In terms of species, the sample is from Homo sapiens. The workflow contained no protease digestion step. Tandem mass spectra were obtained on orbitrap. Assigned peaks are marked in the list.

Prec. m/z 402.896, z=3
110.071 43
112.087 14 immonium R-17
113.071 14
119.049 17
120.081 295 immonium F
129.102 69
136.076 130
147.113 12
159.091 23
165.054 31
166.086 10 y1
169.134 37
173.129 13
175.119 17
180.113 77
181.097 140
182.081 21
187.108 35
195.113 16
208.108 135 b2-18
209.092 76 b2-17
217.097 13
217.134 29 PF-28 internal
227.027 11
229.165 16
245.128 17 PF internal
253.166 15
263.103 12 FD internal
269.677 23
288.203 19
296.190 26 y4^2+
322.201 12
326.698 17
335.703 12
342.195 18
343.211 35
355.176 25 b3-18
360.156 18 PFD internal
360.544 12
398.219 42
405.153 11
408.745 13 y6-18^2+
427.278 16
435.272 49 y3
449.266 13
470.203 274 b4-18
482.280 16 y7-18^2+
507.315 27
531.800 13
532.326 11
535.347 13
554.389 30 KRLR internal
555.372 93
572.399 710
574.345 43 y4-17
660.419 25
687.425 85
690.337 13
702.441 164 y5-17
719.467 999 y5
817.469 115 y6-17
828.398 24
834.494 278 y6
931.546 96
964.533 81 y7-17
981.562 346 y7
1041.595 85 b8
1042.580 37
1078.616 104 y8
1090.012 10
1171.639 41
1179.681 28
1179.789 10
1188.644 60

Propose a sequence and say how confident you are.
QPFDKRLRF, probability 99%

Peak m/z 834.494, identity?
That peak, m/z 834.494, is y6: the last 6 residues (DKRLRF), charge 1+.